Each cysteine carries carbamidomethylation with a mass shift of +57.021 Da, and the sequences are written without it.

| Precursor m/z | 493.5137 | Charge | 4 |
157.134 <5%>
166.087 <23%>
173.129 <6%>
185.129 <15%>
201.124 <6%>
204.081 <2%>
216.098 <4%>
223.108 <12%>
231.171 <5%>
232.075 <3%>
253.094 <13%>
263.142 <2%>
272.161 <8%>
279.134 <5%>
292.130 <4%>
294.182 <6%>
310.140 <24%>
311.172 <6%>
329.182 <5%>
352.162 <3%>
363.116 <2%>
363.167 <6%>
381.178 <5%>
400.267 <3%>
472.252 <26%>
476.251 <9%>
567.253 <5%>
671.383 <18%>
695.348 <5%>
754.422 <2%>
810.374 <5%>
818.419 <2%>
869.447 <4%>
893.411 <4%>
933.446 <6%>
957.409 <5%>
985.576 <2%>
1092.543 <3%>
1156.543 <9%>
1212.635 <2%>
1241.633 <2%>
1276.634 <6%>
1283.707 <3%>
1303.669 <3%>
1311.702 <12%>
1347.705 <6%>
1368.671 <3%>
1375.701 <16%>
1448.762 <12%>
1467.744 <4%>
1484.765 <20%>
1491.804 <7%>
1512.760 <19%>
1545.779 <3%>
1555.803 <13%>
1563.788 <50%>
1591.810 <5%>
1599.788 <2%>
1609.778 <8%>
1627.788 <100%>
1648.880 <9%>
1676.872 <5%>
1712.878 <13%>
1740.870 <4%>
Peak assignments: a2 (173.129); b2 (201.124); y2 (231.171); b5-H2O++ (263.142); internal VHD (352.162); b4 (472.252); b6 (671.383); b7-CH4SO (754.422); b7 (818.419); b8-CH4SO (869.447); b8 (933.446); b11-CH4SO (1212.635); b11 (1276.634); b12-CH4SO (1311.702); a12 (1347.705); b12 (1375.701); b13-CH4SO (1448.762); a13 (1484.765); b13 (1512.760); b14-CH4SO (1563.788); a14 (1599.788); b14-H2O (1609.778); b14 (1627.788); b15-CH4SO (1676.872); a15 (1712.878); b15 (1740.870)
Possible identities:
- SLRDAKM[+15.9949]DKSQVHDIVL (almost certain)
PTMs: oxidation on M7
Formula: C83H143N25O28S
Explained intensity: 58%
Bond coverage: 10 of 16
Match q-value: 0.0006
Protein match: Heat shock protein hsp-1 (hsp-1, P09446)
Measured neutral mass: 1970.026 Da
Termini: one end was not made by the enzyme

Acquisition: The biological material was derived from Caenorhabditis elegans. Recorded for this sample: strain: syp-4::ha(ie29); gfp::cosa-1(meIs8); genotype: HA-tagged SYP-4, GFP-tagged COSA-1; material: meiotic nuclei from germline; time: young adult (48 hours after L1); medium: peptone-enriched nematode growth medium with E. coli OP50; treatment: bait: anti-HA antibody (SYP-4::HA); extract: anti-HA immunoprecipitation, in-gel digestion. The protein sample was treated with chymotrypsin for digestion.